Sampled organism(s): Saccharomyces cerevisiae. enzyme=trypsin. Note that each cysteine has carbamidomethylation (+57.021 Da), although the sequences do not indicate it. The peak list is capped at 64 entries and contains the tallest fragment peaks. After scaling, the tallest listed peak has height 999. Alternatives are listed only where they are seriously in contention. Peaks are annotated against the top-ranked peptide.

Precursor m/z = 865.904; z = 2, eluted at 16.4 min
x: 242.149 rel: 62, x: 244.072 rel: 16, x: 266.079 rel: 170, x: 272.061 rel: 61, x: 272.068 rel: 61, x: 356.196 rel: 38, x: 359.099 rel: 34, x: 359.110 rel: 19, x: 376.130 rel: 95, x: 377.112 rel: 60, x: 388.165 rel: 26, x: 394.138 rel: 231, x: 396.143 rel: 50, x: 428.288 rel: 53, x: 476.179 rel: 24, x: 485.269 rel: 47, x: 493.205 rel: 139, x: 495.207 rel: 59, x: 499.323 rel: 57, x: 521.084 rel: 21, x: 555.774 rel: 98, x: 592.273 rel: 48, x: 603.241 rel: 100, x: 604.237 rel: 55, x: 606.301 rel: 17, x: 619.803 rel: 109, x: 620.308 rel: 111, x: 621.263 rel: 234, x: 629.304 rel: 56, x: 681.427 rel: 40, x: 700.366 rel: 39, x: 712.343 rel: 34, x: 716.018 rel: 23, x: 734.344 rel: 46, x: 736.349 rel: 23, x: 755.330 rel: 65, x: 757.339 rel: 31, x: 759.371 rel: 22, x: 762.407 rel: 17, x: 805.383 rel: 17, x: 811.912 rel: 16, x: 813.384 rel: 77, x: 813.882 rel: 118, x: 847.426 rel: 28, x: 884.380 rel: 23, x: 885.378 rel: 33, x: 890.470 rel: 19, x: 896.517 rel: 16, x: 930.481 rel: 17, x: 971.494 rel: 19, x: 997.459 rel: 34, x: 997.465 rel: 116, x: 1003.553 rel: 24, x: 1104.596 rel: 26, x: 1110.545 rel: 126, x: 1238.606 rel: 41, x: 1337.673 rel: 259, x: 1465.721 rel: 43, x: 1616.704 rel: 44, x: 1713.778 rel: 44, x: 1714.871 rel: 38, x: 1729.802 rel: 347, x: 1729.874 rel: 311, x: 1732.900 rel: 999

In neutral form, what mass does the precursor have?
1729.793 Da, i.e. (m/z − 1.00728) × 2.

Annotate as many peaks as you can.
ion	m/z
y2 +CS	266.079
y3 +Q	394.138
y4 +V	493.205
y5 +Q	621.263
y6 +I	734.344
y7 +L	847.426
b5	592.273
b6 +Y	755.330
b7 +E	884.380
b8 +L	997.465
b9 +I	1110.545
b9^2	555.774
b10 +Q	1238.606
b10^2	619.803
b11 +V	1337.673
b12 +Q	1465.721
b13^2 +C	813.384
y3-H2O	376.130
y3-NH3	377.112
y4-NH3	476.179
y5-H2O	603.241
y5-NH3	604.237
int. IQ	242.149
int. QVQ	356.196
int. VQC	388.165
b10^2 13C	620.308
b13^2 13C	813.882

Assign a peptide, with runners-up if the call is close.
- KGQYDYELIQVQCS (very strong)

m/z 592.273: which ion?
That's b5 at m/z 592.273, in other words the first 5 residues (KGQYD), charge 1+.

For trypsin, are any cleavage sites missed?
1, located after K1.

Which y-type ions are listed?
y2, y3, y4, y5, y6 and y7.

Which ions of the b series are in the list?
b5, b6, b7, b8, b9, b10, b11, b12 and b13.